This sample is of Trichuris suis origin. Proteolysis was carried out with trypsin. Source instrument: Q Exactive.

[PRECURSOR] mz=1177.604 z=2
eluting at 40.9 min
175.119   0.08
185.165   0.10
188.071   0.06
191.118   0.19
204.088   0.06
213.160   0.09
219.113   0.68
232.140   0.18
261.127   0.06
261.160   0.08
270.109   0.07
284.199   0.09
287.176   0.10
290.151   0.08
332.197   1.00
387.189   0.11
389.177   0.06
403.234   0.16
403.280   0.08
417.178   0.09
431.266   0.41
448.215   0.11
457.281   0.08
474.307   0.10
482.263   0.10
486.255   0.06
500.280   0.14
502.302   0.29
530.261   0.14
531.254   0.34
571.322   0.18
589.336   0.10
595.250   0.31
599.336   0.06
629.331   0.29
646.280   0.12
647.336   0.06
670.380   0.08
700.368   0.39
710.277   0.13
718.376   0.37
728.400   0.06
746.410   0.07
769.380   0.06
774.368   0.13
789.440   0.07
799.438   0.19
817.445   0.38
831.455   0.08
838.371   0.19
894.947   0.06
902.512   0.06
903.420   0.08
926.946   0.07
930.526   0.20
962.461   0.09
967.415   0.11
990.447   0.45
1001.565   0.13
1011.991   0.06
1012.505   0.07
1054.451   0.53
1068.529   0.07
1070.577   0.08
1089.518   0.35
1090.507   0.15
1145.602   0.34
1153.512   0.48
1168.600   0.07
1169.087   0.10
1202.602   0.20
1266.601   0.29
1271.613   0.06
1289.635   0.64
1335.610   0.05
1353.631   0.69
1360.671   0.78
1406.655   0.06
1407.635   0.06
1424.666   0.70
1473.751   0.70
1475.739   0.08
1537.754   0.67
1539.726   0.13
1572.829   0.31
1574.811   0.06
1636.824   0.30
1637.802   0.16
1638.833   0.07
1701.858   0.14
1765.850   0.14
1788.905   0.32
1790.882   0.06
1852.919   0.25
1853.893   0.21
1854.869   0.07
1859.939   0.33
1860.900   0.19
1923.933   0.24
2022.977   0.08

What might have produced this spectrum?
AFLVASEVLASLVSEKDM(+15.99)SEGR
Estimated probability: 99%

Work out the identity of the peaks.
175.119 -> y1; 185.165 -> internal LV-CO; 191.118 -> a2; 213.160 -> internal LV; 219.113 -> b2; 232.140 -> y2; 261.160 -> internal FL; 284.199 -> internal LVA; 332.197 -> b3; 387.189 -> internal VASE; 431.266 -> b4; 448.215 -> y4; 474.307 -> a5; 502.302 -> b5; 531.254 -> y5-CH4SO; 571.322 -> b6-H2O; 589.336 -> b6; 595.250 -> y5; 646.280 -> y6-CH4SO; 700.368 -> b7-H2O; 710.277 -> y6; 718.376 -> b7; 769.380 -> y14(2+); 799.438 -> b8-H2O; 817.445 -> b8; 838.371 -> y7; 894.947 -> y17-CH4SO(2+); 903.420 -> y8-CH4SO; 926.946 -> y17(2+); 930.526 -> b9; 962.461 -> y18(2+); 967.415 -> y8; 990.447 -> y9-CH4SO; 1001.565 -> b10; 1054.451 -> y9; 1089.518 -> y10-CH4SO; 1145.602 -> prec-CH4SO(2+); 1153.512 -> y10; 1168.600 -> prec-H2O(2+); 1169.087 -> prec-NH3(2+); 1202.602 -> y11-CH4SO; 1266.601 -> y11; 1289.635 -> y12-CH4SO; 1335.610 -> y12-H2O; 1353.631 -> y12; 1360.671 -> y13-CH4SO; 1406.655 -> y13-H2O; 1407.635 -> y13-NH3; 1424.666 -> y13; 1473.751 -> y14-CH4SO; 1537.754 -> y14; 1572.829 -> y15-CH4SO; 1636.824 -> y15; 1701.858 -> y16-CH4SO; 1765.850 -> y16; 1788.905 -> y17-CH4SO; 1859.939 -> y18-CH4SO; 1923.933 -> y18